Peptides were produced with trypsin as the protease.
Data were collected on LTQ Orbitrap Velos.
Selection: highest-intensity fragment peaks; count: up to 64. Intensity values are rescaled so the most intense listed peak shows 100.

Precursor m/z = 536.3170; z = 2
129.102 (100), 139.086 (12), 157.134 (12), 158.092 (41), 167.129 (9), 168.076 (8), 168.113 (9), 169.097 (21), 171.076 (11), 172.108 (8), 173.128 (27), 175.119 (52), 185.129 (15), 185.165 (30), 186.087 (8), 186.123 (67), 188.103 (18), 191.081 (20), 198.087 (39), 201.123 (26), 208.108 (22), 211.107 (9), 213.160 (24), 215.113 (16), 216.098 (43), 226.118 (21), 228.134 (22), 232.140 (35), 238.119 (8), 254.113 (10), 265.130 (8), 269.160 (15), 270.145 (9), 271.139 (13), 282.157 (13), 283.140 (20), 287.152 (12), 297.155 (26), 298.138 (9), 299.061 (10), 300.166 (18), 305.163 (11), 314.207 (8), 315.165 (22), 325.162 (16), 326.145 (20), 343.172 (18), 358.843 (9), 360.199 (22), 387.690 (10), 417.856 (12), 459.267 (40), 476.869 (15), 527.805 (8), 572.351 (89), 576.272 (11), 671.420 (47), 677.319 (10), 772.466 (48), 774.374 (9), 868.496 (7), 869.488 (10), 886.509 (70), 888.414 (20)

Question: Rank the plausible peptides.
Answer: GKNTVIVQGR 99%

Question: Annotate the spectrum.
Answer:
- 158.092: y(1)-NH3
- 168.113: b(2)-H2O
- 169.097: b(2)-NH3
- 173.128: internal TV-CO
- 175.119: y(1)
- 185.165: internal VI-CO
- 186.087: internal QG
- 186.123: b(2)
- 188.103: internal NT-CO
- 198.087: internal NT-H2O
- 201.123: internal TV
- 213.160: internal VI
- 215.113: y(2)-NH3
- 216.098: internal NT
- 228.134: internal VQ
- 232.140: y(2)
- 282.157: b(3)-H2O
- 283.140: b(3)-NH3
- 297.155: internal NTV-H2O
- 300.166: b(3)
- 314.207: internal TVI
- 315.165: internal NTV
- 343.172: y(3)-NH3
- 360.199: y(3)
- 459.267: y(4)
- 527.805: precursor-NH3^2
- 572.351: y(5)
- 671.420: y(6)
- 772.466: y(7)
- 868.496: y(8)-H2O
- 869.488: y(8)-NH3
- 886.509: y(8)

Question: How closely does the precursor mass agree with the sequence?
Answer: Expected m/z 536.3171; deviation -0.2 ppm.